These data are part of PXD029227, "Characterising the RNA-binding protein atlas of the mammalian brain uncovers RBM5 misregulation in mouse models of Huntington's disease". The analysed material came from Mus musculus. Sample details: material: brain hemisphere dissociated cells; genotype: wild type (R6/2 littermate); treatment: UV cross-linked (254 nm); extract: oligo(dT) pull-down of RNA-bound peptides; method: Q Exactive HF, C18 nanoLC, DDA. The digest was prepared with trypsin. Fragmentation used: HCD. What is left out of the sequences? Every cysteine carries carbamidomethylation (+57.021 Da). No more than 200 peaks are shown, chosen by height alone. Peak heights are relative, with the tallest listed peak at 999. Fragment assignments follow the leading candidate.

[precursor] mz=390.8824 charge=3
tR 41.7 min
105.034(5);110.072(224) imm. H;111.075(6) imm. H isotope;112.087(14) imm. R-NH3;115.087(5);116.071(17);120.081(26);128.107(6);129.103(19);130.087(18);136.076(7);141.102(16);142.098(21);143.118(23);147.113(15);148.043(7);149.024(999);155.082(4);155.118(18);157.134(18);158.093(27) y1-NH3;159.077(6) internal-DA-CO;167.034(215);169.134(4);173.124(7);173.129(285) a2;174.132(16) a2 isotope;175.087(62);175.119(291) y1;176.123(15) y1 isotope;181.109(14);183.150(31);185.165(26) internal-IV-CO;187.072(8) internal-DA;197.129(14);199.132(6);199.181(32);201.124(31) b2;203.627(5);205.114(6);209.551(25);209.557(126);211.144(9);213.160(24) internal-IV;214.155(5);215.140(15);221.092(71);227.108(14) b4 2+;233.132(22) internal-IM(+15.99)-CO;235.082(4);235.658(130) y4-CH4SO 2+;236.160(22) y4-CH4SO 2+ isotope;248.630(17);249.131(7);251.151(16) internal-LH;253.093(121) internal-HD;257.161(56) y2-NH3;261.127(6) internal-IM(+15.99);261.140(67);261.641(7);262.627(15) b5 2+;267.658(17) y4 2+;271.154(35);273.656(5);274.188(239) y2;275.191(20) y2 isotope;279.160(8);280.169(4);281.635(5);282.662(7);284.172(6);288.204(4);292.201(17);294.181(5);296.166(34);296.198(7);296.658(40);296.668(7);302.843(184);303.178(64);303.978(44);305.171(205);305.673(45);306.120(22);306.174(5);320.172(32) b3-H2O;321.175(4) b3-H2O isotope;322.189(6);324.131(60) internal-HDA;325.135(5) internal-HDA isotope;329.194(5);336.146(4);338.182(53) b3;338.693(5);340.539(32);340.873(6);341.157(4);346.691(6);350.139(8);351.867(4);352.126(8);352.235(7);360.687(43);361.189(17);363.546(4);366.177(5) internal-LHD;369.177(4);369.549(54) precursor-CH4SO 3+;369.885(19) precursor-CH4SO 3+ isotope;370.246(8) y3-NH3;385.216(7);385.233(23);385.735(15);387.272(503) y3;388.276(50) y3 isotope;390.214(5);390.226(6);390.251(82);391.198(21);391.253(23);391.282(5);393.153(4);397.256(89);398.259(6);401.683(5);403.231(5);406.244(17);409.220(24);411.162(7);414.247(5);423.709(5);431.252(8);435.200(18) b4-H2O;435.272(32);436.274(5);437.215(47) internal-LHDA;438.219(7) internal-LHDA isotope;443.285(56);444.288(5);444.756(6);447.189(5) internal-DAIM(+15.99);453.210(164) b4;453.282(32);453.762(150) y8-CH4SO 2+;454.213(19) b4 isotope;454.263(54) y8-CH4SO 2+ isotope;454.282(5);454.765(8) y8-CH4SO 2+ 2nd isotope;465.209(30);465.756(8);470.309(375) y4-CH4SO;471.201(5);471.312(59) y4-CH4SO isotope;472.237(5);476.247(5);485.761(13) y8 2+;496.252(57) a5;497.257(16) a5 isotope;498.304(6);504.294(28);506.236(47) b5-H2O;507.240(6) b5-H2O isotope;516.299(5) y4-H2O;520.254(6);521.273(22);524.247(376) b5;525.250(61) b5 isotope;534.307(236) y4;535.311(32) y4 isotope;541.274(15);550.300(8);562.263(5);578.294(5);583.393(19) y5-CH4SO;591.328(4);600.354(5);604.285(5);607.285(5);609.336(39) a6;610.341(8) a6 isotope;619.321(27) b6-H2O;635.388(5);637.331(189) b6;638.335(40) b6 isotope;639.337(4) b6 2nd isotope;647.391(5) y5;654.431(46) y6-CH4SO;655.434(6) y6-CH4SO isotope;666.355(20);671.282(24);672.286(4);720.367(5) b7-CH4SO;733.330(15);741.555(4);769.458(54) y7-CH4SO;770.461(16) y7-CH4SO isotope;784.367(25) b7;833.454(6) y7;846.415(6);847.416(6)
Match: SLHDAIM(+15.99)IVR
Match confidence: confident
Could also be: n/a
PTMs: oxidation on M7
Molecular formula: C50H87N15O15S
Theoretical neutral mass: 1169.6227 Da
Share of listed intensity explained: 56%
Bond coverage: 8 of 9
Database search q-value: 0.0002
Precursor neutral mass: 1169.625 Da